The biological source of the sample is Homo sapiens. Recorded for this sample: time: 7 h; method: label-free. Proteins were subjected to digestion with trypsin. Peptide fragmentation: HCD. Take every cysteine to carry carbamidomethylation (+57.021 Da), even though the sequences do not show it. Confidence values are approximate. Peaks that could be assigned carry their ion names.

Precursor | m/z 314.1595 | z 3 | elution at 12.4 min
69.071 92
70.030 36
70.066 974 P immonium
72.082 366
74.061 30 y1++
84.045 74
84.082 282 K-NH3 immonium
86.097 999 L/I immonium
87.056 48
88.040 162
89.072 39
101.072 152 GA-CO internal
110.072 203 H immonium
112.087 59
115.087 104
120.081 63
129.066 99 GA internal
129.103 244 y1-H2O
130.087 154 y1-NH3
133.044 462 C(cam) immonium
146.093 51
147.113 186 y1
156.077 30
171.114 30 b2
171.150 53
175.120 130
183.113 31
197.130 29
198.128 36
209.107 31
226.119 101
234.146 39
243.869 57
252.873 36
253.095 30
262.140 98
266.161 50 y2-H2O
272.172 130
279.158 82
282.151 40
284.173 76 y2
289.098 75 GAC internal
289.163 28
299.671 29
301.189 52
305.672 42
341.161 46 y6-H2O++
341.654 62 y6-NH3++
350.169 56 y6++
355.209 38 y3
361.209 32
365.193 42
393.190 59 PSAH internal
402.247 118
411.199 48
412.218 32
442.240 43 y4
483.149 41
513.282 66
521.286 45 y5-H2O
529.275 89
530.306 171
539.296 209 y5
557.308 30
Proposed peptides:
1) IGACPSAHK (confident)
PTMs: only the fixed ones
Calculated monoisotopic mass: 939.4596 Da
Explained intensity: 61%
Backbone bonds with an ion: 7 of 8
Source protein: Prosaposin (PSAP, P07602)